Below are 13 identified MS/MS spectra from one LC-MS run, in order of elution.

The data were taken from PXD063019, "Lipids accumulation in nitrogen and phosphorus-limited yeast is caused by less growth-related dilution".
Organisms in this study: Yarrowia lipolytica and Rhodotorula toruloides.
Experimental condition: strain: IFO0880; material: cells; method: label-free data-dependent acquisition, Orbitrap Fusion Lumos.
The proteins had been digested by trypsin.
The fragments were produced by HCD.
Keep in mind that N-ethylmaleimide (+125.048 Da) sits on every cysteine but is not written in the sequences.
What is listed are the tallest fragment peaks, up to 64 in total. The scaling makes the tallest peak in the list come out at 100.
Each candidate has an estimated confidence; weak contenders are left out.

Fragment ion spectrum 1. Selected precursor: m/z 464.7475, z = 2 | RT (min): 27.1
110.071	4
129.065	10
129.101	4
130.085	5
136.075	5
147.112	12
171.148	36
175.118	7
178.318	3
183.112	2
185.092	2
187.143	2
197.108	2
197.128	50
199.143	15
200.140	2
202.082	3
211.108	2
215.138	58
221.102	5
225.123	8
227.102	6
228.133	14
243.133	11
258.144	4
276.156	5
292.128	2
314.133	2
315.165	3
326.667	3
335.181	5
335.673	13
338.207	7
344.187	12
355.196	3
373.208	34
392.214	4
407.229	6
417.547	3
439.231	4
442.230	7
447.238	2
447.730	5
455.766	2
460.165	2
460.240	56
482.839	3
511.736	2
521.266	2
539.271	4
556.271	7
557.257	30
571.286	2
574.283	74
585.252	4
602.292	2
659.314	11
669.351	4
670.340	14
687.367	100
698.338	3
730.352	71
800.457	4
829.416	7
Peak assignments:
175.118: y1 +R
439.231: y3 +YT
602.292: y4 +Y
659.314: y5 +G
730.352: y6 +A
829.416: y7 +V
199.143: b2 +VV
171.148: a2
136.075: immonium Y
Peptide call: VVAGYYTR
Confidence in the match: 0.98
Precursor error: -1.0 ppm | Share of listed intensity explained: 20%

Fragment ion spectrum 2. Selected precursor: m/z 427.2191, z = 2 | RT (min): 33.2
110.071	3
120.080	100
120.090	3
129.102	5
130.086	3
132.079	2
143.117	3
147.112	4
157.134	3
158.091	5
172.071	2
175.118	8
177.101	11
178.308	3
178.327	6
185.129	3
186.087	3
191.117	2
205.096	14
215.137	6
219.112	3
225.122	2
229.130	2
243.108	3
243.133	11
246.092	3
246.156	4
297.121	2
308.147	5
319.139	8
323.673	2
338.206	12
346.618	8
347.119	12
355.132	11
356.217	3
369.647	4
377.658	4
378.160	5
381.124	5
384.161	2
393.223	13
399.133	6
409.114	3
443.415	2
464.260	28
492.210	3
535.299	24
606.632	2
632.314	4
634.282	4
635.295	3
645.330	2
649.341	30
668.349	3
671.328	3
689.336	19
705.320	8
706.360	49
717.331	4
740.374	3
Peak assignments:
175.118: y1 +R
246.156: y2 +A
393.223: y3 +F
464.260: y4 +A
535.299: y5 +A
649.341: y6 +N
706.360: y7 +G
205.096: b2 +FG
319.139: b3 +N
158.091: y1-NH3
229.130: y2-NH3
632.314: y6-NH3
689.336: y7-NH3
177.101: a2
172.071: internal-GN
186.087: internal-NA
191.117: internal-AF-CO
219.112: internal-AF
243.108: internal-GNA
120.080: immonium F
Peptide call: FGNAAFAR
Confidence in the match: 0.99
Precursor error: -0.7 ppm | Share of listed intensity explained: 65%

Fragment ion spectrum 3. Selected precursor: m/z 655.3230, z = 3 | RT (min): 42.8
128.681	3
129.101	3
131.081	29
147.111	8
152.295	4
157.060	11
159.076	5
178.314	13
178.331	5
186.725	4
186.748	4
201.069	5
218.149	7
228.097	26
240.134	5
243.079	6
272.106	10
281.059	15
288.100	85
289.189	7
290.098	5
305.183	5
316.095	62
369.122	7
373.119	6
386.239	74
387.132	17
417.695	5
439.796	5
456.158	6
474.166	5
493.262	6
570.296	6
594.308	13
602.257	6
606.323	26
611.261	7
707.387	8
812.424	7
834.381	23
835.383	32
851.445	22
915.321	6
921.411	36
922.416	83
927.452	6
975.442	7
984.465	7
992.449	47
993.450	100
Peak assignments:
147.111: y1 +K
305.183: y3 +TG
493.262: y5 +ST
594.308: y6 +T
707.387: y7 +L
851.445: y9 +GS
570.296: b5
812.424: b7 +LE
927.452: b8 +D
984.465: b9 +G
129.101: y1-H2O
Peptide call: GNRELLEDGEGSLTSTTGK
Confidence in the match: 0.90
Precursor error: -1.1 ppm | Share of listed intensity explained: 10%
Apparently also in the isolation window: SCASCGYPAAK, 2+, precursor 654.27. Ions: y2 218.149, y3 289.189, b2 316.095, y4 386.239, b3 387.132, b4 474.166, y6 606.323, y7 834.381, y8 921.411, y9 992.449

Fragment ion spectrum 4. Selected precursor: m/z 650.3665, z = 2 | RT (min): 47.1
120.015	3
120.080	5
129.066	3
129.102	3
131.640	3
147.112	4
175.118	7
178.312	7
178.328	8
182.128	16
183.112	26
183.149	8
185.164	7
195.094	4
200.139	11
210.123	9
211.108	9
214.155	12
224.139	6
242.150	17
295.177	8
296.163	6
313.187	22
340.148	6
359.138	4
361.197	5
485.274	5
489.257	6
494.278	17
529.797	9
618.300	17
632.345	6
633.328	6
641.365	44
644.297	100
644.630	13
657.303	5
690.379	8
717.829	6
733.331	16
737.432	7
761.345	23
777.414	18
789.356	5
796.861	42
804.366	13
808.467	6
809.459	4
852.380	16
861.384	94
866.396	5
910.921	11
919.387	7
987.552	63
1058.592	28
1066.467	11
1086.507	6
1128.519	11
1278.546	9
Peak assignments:
147.112: y1 +K
690.379: y8
777.414: y9 +S
987.552: y11 +PL
494.278: y11²⁺
1058.592: y12 +A
529.797: y12²⁺
242.150: b2 +QL
313.187: b3 +A
129.102: y1-H2O
200.139: y2-H2O
485.274: y11-H2O²⁺
224.139: b2-H2O
295.177: b3-H2O
296.163: b3-NH3
214.155: a2
641.365: prec-H2O²⁺
Peptide call: QLAPLSASSAVGAK
Confidence in the match: 0.90
Precursor error: -0.7 ppm | Share of listed intensity explained: 33%

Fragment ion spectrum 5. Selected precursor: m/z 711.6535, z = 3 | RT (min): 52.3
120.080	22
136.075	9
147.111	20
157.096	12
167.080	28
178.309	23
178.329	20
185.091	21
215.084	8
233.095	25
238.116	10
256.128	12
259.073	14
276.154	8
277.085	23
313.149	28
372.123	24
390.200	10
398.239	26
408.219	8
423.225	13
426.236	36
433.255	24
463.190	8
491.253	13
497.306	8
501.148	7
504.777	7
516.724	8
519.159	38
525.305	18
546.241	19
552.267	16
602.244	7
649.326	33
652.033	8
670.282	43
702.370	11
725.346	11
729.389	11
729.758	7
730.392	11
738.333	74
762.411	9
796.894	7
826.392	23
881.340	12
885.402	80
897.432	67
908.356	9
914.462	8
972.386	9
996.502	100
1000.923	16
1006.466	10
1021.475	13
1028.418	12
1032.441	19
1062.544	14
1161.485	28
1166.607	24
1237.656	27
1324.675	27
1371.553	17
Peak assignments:
491.253: y5
649.326: y7 +GT
762.411: y8 +I
1006.466: y10 +DE
881.340: b8
1028.418: b9 +F
1371.553: b12 +VDE
120.080: immonium F
Peptide call: NHGAEEQDFVDEIGTASGTR
Confidence in the match: 0.90
Precursor error: -0.9 ppm | Share of listed intensity explained: 10%
Apparently also in the isolation window: EMEM[+15.9949]FGEEFEK, 2+, precursor 711.28. Ions: y1 147.111, y2 276.154, y3 423.225, y4 552.267, y6 738.333, y7 885.402, y8 1032.441, y9 1161.485

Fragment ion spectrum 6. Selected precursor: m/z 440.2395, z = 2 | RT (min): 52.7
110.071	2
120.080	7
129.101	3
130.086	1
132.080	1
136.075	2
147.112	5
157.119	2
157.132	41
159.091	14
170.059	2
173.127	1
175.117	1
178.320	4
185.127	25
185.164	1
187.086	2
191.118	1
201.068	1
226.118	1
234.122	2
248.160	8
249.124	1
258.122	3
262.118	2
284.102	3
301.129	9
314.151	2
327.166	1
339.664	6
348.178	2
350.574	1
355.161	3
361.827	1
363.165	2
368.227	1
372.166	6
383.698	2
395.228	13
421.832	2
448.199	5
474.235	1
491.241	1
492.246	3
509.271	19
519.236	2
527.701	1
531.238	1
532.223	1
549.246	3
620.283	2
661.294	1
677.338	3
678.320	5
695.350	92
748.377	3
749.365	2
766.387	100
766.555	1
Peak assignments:
147.112: y1 +K
248.160: y2 +T
395.228: y3 +F
509.271: y4 +N
695.350: y5 +W
348.178: y5²⁺
766.387: y6 +A
383.698: y6²⁺
185.127: b2 +IA
129.101: y1-H2O
130.086: y1-NH3
492.246: y4-NH3
677.338: y5-H2O
678.320: y5-NH3
339.664: y5-NH3²⁺
748.377: y6-H2O
749.365: y6-NH3
157.132: a2
234.122: internal-NF-CO
249.124: internal-FT
258.122: internal-AW
262.118: internal-NF
301.129: internal-WN
363.165: internal-NFT
372.166: internal-AWN
448.199: internal-WNF
519.236: internal-AWNF
549.246: internal-WNFT
120.080: immonium F
159.091: immonium W
Peptide call: IAWNFTK
Confidence in the match: 0.99
Precursor error: -0.7 ppm | Share of listed intensity explained: 89%

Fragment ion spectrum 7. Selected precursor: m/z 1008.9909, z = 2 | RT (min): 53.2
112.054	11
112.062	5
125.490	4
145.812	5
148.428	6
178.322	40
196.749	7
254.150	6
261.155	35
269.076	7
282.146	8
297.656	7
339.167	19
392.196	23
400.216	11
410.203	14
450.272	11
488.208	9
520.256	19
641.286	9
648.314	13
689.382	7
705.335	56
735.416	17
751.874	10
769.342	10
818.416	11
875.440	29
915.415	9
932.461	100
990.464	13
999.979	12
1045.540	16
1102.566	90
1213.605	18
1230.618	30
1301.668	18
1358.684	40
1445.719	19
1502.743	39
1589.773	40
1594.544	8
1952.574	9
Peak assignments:
261.155: y3 +GGK
392.196: y4 +M
520.256: y6 +GA
648.314: y7 +Q
705.335: y8 +G
818.416: y9 +L
875.440: y10 +G
932.461: y11 +G
1045.540: y12 +L
1102.566: y13 +G
1230.618: y14 +Q
1301.668: y15 +A
1358.684: y16 +G
1445.719: y17 +S
1502.743: y18 +G
751.874: y18²⁺
1589.773: y19 +S
915.415: b11
1213.605: y14-NH3
282.146: b3-H2O
339.167: b4-H2O
410.203: b5-H2O
641.286: b8-H2O
769.342: b10-H2O
999.979: prec-H2O²⁺
Peptide call: EGIGASGSGAQGLGGLGQGAMGGK
Confidence in the match: 0.99
Precursor error: -1.1 ppm | Share of listed intensity explained: 79%

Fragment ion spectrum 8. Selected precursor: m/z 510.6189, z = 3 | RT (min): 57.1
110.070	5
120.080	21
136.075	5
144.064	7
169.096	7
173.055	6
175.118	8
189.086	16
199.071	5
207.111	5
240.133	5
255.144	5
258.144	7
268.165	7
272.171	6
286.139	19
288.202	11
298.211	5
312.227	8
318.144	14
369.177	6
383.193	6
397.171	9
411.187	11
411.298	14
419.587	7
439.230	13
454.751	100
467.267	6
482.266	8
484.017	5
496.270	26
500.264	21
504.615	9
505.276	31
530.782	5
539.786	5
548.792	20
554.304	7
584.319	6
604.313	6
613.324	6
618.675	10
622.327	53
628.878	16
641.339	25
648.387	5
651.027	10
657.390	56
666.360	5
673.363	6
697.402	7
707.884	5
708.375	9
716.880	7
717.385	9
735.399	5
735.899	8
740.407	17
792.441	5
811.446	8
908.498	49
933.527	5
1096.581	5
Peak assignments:
584.319: y6
697.402: y7 +L
933.527: y9 +HV
467.267: y9²⁺
628.878: y12²⁺ +PLL
419.587: y12³⁺
657.390: y13²⁺ +G
648.387: y13-H2O²⁺
199.071: b2-H2O
189.086: a2
504.615: prec-H2O³⁺
110.070: immonium H
Peptide call: DTGPLLHVLVGHGSK
Confidence in the match: 0.90
Precursor error: -0.9 ppm | Share of listed intensity explained: 17%

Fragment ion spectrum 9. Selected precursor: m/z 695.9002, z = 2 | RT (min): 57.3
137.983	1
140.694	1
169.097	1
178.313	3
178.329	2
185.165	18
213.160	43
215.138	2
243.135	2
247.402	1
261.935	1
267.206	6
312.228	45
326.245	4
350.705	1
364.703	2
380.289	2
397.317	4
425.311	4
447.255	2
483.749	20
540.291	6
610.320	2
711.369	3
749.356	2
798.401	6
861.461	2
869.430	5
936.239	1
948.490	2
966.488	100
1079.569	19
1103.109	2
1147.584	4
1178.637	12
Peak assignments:
447.255: y5
610.320: y6 +Y
711.369: y7 +T
798.401: y8 +S
869.430: y9 +A
966.488: y10 +P
483.749: y10²⁺
1079.569: y11 +L
540.291: y11²⁺
1178.637: y12 +V
213.160: b2 +VL
312.228: b3 +V
425.311: b4 +L
948.490: y10-H2O
185.165: a2
397.317: a4
169.097: internal-PA
326.245: internal-LVL
Peptide call: VLVLPASTYSAAAK
Confidence in the match: 0.99
Precursor error: -0.7 ppm | Share of listed intensity explained: 89%

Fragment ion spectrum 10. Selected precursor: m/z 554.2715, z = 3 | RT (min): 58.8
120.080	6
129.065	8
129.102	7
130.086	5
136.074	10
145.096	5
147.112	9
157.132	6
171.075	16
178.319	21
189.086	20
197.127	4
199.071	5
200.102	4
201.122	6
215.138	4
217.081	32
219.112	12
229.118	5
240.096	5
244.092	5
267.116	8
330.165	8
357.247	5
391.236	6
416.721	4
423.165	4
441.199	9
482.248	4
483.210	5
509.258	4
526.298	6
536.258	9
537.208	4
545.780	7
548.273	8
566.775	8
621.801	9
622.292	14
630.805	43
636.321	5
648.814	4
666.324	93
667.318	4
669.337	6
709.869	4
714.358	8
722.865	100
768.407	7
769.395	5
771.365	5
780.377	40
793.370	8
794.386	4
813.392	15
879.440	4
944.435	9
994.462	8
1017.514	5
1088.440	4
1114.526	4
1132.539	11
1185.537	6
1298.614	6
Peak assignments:
147.112: y1 +K
357.247: y3 +PL
1017.514: y7
509.258: y7²⁺
1132.539: y8 +D
566.775: y8²⁺
630.805: y9²⁺ +Q
666.324: y10²⁺ +A
722.865: y11²⁺ +L
482.248: y11³⁺
780.377: y12²⁺ +D
217.081: b2 +TD
330.165: b3 +L
129.102: y1-H2O
130.086: y1-NH3
1114.526: y8-H2O
621.801: y9-H2O²⁺
622.292: y9-NH3²⁺
714.358: y11-NH3²⁺
771.365: y12-H2O²⁺
199.071: b2-H2O
189.086: a2
548.273: prec-H2O³⁺
200.102: internal-AQ
201.122: internal-DL-CO
229.118: internal-DL
244.092: internal-QD
120.080: immonium F
Peptide call: TDLAQDCFREPLK
Confidence in the match: 0.99
Precursor error: +0.0 ppm | Share of listed intensity explained: 65%

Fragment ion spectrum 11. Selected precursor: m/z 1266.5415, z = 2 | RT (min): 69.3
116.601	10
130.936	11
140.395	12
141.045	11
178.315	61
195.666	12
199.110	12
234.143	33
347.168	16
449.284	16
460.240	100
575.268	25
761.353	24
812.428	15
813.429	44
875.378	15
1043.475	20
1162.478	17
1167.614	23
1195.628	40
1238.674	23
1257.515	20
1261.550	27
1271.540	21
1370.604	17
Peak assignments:
234.143: y2 +SK
460.240: y4 +PE
575.268: y5 +D
761.353: y6 +W
875.378: y7 +N
1043.475: y9 +PA
1271.540: y10 +C
1370.604: y11 +V
347.168: b3 +AFQ
1162.478: b10
1261.550: b11 +V
1257.515: prec-H2O²⁺
Peptide call: AFQFTDEHGEVCPANWDPESK
Confidence in the match: 0.90
Precursor error: -0.6 ppm | Share of listed intensity explained: 54%

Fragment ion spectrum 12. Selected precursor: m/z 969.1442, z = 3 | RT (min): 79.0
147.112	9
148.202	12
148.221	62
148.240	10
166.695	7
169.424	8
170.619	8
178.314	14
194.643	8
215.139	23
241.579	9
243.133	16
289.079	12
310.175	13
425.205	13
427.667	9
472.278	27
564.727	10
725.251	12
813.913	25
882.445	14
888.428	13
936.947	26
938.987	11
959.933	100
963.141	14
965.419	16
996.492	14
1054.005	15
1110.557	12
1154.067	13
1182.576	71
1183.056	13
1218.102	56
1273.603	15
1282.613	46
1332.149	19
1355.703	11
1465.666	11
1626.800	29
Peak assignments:
1355.703: y11
1626.800: y14 +PSS
813.913: y14²⁺
882.445: y15²⁺ +H
938.987: y16²⁺ +L
996.492: y17²⁺ +D
1054.005: y18²⁺ +D
1110.557: y19²⁺ +L
1154.067: y20²⁺ +S
1182.576: y21²⁺ +G
1218.102: y22²⁺ +A
1282.613: y23²⁺ +E
1332.149: y24²⁺ +V
243.133: b2 +EL
1273.603: y23-H2O²⁺
215.139: a2
963.141: prec-H2O³⁺
Peptide call: ELVEAGSLDDLHPSSPLFSHDLEELR
Confidence in the match: 0.90
Precursor error: -1.2 ppm | Share of listed intensity explained: 49%

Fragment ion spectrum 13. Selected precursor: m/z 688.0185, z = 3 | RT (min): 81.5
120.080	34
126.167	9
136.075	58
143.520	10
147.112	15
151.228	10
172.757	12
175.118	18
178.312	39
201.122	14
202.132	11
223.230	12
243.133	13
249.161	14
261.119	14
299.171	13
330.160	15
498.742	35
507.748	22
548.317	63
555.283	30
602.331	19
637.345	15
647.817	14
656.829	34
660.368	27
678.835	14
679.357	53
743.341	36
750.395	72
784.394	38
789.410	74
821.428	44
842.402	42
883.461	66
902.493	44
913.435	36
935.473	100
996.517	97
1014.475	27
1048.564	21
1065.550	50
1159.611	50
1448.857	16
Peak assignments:
175.118: y1 +R
548.317: y4 +PYI
679.357: y5 +M
750.395: y6 +A
821.428: y7 +A
935.473: y8 +N
1048.564: y9 +L
660.368: y12²⁺ +VAT
743.341: b6
842.402: b7 +V
913.435: b8 +A
1014.475: b9 +T
507.748: b9²⁺
656.829: b12²⁺ +LNA
498.742: b9-H2O²⁺
555.283: b10-H2O²⁺
647.817: b12-H2O²⁺
299.171: internal-LNA
120.080: immonium F
136.075: immonium Y
Peptide call: HITFDEVATLNAAMPYIR
Confidence in the match: 0.99
Precursor error: -0.8 ppm | Share of listed intensity explained: 54%